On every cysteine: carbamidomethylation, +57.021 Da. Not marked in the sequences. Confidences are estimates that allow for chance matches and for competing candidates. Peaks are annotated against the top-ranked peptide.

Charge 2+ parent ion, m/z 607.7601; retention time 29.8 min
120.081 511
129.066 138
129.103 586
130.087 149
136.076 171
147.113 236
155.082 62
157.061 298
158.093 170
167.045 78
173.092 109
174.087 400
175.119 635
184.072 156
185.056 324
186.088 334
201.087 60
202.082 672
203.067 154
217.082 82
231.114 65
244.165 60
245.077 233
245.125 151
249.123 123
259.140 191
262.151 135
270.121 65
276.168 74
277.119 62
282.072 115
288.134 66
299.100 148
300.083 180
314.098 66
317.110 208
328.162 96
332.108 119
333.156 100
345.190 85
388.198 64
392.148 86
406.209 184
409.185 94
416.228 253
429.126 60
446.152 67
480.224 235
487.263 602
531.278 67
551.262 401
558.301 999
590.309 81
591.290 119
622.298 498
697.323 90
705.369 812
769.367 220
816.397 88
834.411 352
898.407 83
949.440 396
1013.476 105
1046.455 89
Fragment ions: 175.119 y1 +R | 262.151 y2 +S | 409.185 y3 +M(ox) | 480.224 y4 +A | 551.262 y5 +A | 622.298 y6 +A | 769.367 y7 +F | 898.407 y8 +E | 202.082 b2 +NS | 317.110 b3 +D | 446.152 b4 +E | 158.093 y1-NH3 | 245.125 y2-NH3 | 345.190 y3-CH4SO | 416.228 y4-CH4SO | 487.263 y5-CH4SO | 558.301 y6-CH4SO | 705.369 y7-CH4SO | 834.411 y8-CH4SO | 949.440 y9-CH4SO | 184.072 b2-H2O | 185.056 b2-NH3 | 299.100 b3-H2O | 300.083 b3-NH3 | 429.126 b4-NH3 | 174.087 a2 | 314.098 SDE-H2O internal | 332.108 SDE internal | 392.148 DEF internal | 120.081 Imm-F
Matches:
  NSDEFAAAM(ox)SR - high
Chemical formula: C48H75N15O20S; Explained intensity: 67%; Backbone bonds with an ion: 9 of 10; Neutral mass: 1213.506 Da

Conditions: The protease used was trypsin. Which instrument and fragmentation? Q Exactive and HCD.